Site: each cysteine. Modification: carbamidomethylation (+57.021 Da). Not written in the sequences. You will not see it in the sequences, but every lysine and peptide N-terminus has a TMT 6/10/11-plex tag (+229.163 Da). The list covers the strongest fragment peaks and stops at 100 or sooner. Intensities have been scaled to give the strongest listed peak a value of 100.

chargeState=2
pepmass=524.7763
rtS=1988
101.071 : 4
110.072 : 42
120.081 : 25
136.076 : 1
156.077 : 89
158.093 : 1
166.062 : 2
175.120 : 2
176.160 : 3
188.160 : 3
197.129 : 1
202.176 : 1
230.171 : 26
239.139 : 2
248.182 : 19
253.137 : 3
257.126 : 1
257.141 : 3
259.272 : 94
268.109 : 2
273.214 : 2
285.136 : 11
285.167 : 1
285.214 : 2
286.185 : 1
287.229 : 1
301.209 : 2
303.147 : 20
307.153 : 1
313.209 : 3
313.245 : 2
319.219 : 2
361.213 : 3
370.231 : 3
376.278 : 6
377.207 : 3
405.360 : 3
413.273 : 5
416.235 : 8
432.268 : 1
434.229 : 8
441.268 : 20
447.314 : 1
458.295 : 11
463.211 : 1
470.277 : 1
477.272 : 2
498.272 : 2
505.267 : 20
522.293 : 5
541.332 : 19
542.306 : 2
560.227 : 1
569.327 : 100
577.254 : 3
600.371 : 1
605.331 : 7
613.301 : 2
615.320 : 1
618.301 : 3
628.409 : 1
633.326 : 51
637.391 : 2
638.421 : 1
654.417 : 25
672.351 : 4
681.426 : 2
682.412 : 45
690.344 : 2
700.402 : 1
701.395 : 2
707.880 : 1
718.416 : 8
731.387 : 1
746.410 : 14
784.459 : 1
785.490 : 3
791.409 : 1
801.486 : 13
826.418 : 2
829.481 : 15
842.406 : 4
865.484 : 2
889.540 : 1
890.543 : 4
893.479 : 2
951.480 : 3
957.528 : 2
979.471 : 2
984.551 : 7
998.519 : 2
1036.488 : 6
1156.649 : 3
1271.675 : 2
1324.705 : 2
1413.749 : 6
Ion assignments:
156.08,y1 +H
303.15,y2 +F
416.24,y3 +I
672.35,y6 +GAQ
377.21,b1 +M(+15.99)
434.23,b2 +G
505.27,b3 +A
633.33,b4 +Q
746.41,b5 +I
893.48,b6 +F
285.14,y2-H2O
370.23,b2-CH4SO
441.27,b3-CH4SO
569.33,b4-CH4SO
682.41,b5-CH4SO
829.48,b6-CH4SO
477.27,a3
605.33,a4
718.42,a5
865.48,a6
257.13,internal GAQ
101.07,Imm-Q
110.07,Imm-H
120.08,Imm-F
230.17,whole tag
Suggested sequence: M(+15.99)GAQIFH, probability 99%
Modifications: oxidation on M1 | Formula: C44[13C]4H74N11[15N]O12S | Calculated monoisotopic mass: 1047.5374 Da | Mass error: +0.6 ppm | Bond coverage: 6 of 6 | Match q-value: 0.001 | Organism: Bacillus subtilis | Precursor neutral mass: 1047.538 Da | Specificity: one end was not made by the enzyme | Residues whose order the peaks leave open: none

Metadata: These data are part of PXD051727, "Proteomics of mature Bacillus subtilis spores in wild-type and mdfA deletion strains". Sample species: Bacillus subtilis PY79. Conditions of this sample: strain: PY79; material: mature spores; extract: high pH reversed-phase peptide fraction; fraction: 4. The enzyme used for digestion was trypsin. Source instrument: Orbitrap Fusion.